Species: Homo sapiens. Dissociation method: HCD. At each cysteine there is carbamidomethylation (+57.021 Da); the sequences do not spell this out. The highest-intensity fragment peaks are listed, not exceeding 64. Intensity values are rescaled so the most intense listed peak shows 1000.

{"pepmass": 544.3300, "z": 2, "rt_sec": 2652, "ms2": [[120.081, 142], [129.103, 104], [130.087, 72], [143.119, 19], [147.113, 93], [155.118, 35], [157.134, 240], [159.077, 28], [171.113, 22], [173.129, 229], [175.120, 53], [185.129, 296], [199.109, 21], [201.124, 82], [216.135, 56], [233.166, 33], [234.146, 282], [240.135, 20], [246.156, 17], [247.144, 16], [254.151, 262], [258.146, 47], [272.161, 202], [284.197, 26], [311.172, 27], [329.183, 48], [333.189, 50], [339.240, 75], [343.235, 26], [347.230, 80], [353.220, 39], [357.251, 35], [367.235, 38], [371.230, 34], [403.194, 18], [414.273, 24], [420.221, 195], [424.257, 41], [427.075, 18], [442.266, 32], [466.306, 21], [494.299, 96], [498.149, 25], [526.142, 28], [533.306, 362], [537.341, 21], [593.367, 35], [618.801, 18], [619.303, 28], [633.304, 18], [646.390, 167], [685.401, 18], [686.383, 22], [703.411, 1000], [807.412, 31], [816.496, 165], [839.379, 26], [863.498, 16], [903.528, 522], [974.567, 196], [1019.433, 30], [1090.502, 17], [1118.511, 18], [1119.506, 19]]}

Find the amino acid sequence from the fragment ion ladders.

In neutral form, the 2+ precursor at m/z 544.3300 has a mass of 1086.645 Da.

We read the y series from the C-terminus, starting from water plus a proton (19.018):
y1 175.120: +156.102 = R
y2 246.156: +71.036 = A
y3 333.189: +87.033 = S
y4 420.221: +87.032 = S
y5 533.306: +113.085 = L/I
y6 646.390: +113.084 = L/I
y7 703.411: +57.021 = G
y8 816.496: +113.085 = L/I
y9 903.528: +87.032 = S
y10 974.567: +71.039 = A
Taking the last y ion from MH+ leaves 113.09 = L/I

In the b series, reading runs from the N-terminus and begins at a proton (1.007):
b2 185.129: +184.122 = a gap (could be A + L/I, in either order)
b3 272.161: +87.032 = S
b5 442.266: +170.105 = a gap (could be A + V, or G + L/I, in either order)

The assignment is IASIGILSSAR, and calculation gives its mass as 1086.640 Da. The ladders do not distinguish L from I.

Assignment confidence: confident
Annotation: int IG-CO 143.119, a2+ 157.134, int AS 159.077, int IG 171.113, int SI-CO 173.129, y1+ 175.120, b2+ 185.129, int SI 201.124, int SIG-H2O 240.135, y2+ 246.156, b3-H2O+ 254.151, int SIG 258.146, b3+ 272.161, int IGI 284.197, int ASIG 329.183, y3+ 333.189, b4-H2O+ 367.235, int SIGI 371.230, y4-NH3+ 403.194, a5+ 414.273, y4+ 420.221, b5-H2O+ 424.257, b5+ 442.266, y5+ 533.306, b6-H2O+ 537.341, y6+ 646.390, y7-H2O+ 685.401, y7-NH3+ 686.383, y7+ 703.411, y8+ 816.496, y9+ 903.528, y10+ 974.567